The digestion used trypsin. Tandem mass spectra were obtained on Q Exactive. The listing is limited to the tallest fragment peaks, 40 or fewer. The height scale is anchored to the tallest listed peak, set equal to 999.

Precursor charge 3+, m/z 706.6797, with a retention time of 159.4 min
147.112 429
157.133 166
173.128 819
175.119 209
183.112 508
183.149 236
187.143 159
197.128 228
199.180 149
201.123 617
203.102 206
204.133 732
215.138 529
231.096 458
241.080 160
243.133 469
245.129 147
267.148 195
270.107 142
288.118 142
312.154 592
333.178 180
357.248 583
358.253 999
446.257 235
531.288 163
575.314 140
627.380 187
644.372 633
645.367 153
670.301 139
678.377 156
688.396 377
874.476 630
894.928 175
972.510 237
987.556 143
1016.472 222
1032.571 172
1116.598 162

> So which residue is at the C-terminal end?
K, that is, lysine.

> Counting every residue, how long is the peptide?
Residue count: 18.

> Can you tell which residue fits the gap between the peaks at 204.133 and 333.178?
The residue matching the gap of 129.045 is glutamate (E), residue mass 129.043.

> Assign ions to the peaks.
{"147.112": "y1", "173.128": "a2", "183.112": "b2-H2O", "201.123": "b2", "203.102": "int TE-CO", "204.133": "y2", "215.138": "int EL-CO", "231.096": "int TE", "243.133": "int EL", "312.154": "b3-H2O", "333.178": "y3", "446.257": "y4", "688.396": "y6", "874.476": "y7", "894.928": "y15^2+", "987.556": "y8", "1116.598": "y9"}

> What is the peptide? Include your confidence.
1) VTELEEDADELWNKLEGK - 0.99

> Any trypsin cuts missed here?
1 altogether: after K14.

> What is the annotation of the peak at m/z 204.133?
m/z 204.133 corresponds to y2, i.e. the last 2 residues (GK), charge 1+.

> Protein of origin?
Ribosome biogenesis protein NSA1 (NSA1, P53136), residues 434 to 451.

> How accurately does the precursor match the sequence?
Calculated m/z 706.6794 implies an error of +0.4 ppm.